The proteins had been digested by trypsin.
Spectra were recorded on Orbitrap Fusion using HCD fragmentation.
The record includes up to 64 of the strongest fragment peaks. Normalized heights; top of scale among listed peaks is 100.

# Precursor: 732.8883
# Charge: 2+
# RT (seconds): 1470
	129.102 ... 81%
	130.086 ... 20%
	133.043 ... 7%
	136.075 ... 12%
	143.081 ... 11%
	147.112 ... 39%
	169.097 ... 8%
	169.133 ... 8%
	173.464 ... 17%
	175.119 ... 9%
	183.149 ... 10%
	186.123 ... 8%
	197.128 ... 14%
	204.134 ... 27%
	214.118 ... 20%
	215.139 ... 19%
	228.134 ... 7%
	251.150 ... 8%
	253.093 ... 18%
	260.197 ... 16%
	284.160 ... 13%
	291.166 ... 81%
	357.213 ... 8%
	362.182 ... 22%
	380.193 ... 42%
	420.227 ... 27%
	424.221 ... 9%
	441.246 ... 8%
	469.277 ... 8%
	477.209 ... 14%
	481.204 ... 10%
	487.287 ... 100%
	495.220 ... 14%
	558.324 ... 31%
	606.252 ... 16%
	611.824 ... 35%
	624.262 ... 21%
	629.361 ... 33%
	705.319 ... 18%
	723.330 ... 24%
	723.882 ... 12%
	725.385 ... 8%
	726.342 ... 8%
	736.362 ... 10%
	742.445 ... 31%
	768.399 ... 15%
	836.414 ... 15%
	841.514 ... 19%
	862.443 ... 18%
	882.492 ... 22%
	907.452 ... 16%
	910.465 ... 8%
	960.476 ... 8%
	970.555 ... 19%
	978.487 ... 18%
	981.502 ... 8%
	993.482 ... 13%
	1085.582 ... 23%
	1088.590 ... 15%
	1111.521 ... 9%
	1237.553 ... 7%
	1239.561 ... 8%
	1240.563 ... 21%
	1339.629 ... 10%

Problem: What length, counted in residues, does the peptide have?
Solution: Residues: 14.

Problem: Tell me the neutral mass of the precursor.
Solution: 1463.762 Da; that is (m/z − 1.00728) times 2.

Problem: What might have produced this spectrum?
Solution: ELHDEVIAAPVSGK
Confidence: secure, 99%

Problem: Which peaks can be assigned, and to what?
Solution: y1-H2O+ = 129.102 | y1-NH3+ = 130.086 | int. AA = 143.081 | y1+ = 147.112 | int. AP = 169.097 | int. PV-CO = 169.133 | y2-H2O+ = 186.123 | int. PV = 197.128 | y2+ = 204.134 | a2+ = 215.139 | int. LH = 251.150 | int. HD = 253.093 | int. PVS = 284.160 | y3+ = 291.166 | b3-H2O+ = 362.182 | b3+ = 380.193 | y5-H2O+ = 469.277 | b4-H2O+ = 477.209 | int. HDEV = 481.204 | y5+ = 487.287 | b4+ = 495.220 | y6+ = 558.324 | b5-H2O+ = 606.252 | y12++ = 611.824 | b5+ = 624.262 | y7+ = 629.361 | b6-H2O+ = 705.319 | b6+ = 723.330 | p-H2O++ = 723.882 | y8+ = 742.445 | b7+ = 836.414 | y9+ = 841.514 | b8+ = 907.452 | b9-H2O+ = 960.476 | y10+ = 970.555 | b9+ = 978.487 | y11+ = 1085.582

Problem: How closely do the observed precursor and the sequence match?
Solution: Computed m/z 732.8883, giving 0.0 ppm error.

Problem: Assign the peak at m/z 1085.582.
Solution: m/z 1085.582 = y11+; the last 11 residues (DEVIAAPVSGK), charge 1+.

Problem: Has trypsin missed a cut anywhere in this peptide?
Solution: Count: 0.